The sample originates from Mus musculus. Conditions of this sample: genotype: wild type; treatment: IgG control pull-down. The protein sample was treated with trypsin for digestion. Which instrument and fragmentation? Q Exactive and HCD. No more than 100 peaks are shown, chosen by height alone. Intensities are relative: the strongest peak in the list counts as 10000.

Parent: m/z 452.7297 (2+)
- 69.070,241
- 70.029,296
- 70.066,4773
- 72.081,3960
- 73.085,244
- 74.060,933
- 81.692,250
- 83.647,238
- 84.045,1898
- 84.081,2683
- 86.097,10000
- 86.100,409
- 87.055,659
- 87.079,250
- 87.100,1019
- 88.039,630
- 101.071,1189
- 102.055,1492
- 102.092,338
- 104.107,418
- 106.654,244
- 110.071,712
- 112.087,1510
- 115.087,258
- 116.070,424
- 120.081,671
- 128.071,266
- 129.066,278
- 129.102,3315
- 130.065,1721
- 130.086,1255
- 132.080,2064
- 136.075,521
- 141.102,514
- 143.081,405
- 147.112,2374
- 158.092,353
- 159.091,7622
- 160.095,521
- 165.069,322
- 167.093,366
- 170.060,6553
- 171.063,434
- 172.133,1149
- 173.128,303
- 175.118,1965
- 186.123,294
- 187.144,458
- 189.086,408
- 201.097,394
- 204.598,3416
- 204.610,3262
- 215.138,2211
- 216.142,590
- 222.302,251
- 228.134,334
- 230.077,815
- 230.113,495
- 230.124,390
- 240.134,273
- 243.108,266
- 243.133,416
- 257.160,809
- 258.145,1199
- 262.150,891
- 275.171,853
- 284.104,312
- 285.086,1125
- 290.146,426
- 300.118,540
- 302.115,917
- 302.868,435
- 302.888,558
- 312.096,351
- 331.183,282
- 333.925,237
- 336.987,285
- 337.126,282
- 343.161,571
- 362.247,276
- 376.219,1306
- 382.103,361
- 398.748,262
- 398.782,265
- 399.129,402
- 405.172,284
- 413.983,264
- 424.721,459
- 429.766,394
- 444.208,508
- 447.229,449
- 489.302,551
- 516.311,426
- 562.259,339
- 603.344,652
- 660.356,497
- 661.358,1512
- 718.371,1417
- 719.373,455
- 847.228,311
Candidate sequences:
- WDNLTQK - 99%
Mods: none; Chemical formula: C40H61N11O13; Error: -0.2 ppm; Intensity explained: 41%; Species: Mus musculus; Residues the ladder does not order: none
Matched peaks:
147.112  y1
275.171  y2
376.219  y3
489.302  y4
603.344  y5
718.371  y6
302.115  b2
129.102  y1-H2O
130.086  y1-NH3
257.160  y2-H2O
258.145  y2-NH3
284.104  b2-H2O
399.129  b3-NH3
343.161  int. DNL
444.208  int. DNLT
74.060  imm T
84.045  imm Q-NH3
84.081  imm K-NH3
86.097  imm L/I
87.055  imm N
88.039  imm D
101.071  imm Q
159.091  imm W
160.095  imm W iso1
719.373  y6 iso1